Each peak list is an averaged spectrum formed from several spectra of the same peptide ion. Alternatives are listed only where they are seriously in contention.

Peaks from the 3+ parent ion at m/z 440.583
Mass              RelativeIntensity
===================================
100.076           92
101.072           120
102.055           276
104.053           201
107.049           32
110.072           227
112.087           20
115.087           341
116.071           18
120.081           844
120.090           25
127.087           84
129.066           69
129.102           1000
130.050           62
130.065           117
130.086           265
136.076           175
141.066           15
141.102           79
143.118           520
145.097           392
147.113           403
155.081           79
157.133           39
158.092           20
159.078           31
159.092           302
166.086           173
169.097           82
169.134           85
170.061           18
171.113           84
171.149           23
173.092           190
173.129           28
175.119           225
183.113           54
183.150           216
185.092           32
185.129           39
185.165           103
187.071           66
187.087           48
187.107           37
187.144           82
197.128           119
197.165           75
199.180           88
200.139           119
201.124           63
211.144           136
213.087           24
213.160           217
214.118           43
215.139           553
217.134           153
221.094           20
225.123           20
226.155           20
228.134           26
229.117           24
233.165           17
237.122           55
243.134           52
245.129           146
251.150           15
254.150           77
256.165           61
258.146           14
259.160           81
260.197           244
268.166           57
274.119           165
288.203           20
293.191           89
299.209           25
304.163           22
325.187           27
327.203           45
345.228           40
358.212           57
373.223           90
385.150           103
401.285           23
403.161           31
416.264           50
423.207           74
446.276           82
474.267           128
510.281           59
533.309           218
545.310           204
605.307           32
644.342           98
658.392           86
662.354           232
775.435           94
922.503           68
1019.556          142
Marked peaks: E immonium 102.06, F immonium 120.08, y1-H2O 129.10, y1-NH3 130.09, a2 145.10, y1 147.11, b2-H2O 155.08, W immonium 159.09, b2 173.09, y2 260.20, PFL internal 358.21, KPF internal 373.22, ESW-H2O internal 385.15, ESW internal 403.16, y3 446.28, y8^2 510.28, y4 533.31, b5 545.31, y5-H2O 644.34, b6 658.39, y5 662.35, y6 775.44, y7 922.50, y8 1019.56
Peptide candidates: {"TAKPFLESWIK": 0.99}
Formula: C64H98N14O16; Calculated monoisotopic mass: 1318.7285 Da; Bond coverage: 9 of 10; Taxon: Escherichia coli; Stretches of unproven order: T1-A2

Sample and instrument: Taxonomy: Escherichia coli. Fragmentation: HCD.